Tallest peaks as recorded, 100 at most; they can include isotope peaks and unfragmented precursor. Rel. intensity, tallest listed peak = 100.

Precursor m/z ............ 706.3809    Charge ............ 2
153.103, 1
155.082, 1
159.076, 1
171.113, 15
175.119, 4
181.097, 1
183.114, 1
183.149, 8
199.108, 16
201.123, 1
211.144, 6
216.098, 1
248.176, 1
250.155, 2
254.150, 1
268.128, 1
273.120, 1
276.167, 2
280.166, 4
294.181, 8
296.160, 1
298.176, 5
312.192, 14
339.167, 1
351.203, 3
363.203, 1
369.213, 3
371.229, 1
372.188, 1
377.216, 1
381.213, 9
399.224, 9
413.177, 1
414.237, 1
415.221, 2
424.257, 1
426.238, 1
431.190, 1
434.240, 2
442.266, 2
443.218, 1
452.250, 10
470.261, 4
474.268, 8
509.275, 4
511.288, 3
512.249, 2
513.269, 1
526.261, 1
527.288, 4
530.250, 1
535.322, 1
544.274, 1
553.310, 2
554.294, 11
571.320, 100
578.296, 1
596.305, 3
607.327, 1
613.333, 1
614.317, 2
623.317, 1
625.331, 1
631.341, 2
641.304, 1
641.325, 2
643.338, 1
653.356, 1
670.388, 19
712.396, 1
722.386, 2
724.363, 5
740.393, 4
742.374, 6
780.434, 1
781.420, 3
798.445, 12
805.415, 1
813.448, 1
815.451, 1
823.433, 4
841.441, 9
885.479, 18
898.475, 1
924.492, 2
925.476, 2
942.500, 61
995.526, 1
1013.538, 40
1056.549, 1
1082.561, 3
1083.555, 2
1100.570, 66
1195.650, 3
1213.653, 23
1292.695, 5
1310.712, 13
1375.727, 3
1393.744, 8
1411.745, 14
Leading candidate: TPLSAGSQVPPTTR
ID confidence: very high
Modifications: none
Share of listed intensity explained: 91%
Cleavages seen: 13 of 13
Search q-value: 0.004
Source protein: Carbohydrate binding domain cbm49 protein (ACA1_245650, L8GK98)
Order not fixed by the main ion series: none
What each peak is: 175.119 y1, 276.167 y2, 377.216 y3, 474.268 y4, 571.320 y5, 670.388 y6, 798.445 y7, 885.479 y8, 942.500 y9, 1013.538 y10, 1100.570 y11, 1213.653 y12, 607.327 y12++, 1310.712 y13, 199.108 b2, 312.192 b3, 399.224 b4, 470.261 b5, 527.288 b6, 614.317 b7, 742.374 b8, 841.441 b9, 553.310 y5-H2O, 554.294 y5-NH3, 653.356 y6-NH3, 780.434 y7-H2O, 781.420 y7-NH3, 434.240 y8-H2O++, 924.492 y9-H2O, 925.476 y9-NH3, 995.526 y10-H2O, 1082.561 y11-H2O, 1195.650 y12-H2O, 1292.695 y13-H2O, 181.097 b2-H2O, 294.181 b3-H2O, 381.213 b4-H2O, 452.250 b5-H2O, 509.275 b6-H2O, 596.305 b7-H2O, 724.363 b8-H2O, 823.433 b9-H2O, 171.113 a2, 371.229 a4, 442.266 a5, 813.448 a9, 1411.745 precursor, 159.076 SA internal, 183.114 LS-H2O internal, 183.149 PL-CO internal, 201.123 LS internal, 211.144 PL internal, 216.098 SQ internal, 273.120 GSQ internal, 280.166 PLS-H2O internal, 296.160 PPT internal, 298.176 PLS internal, 369.213 PLSA internal, 372.188 GSQV internal, 426.238 PLSAG internal, 513.269 PLSAGS internal, 1083.555 y11-H2O isotope

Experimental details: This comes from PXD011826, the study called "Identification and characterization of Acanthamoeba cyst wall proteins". Organism: Acanthamoeba castellanii str. Neff. Peptides were produced with trypsin as the protease.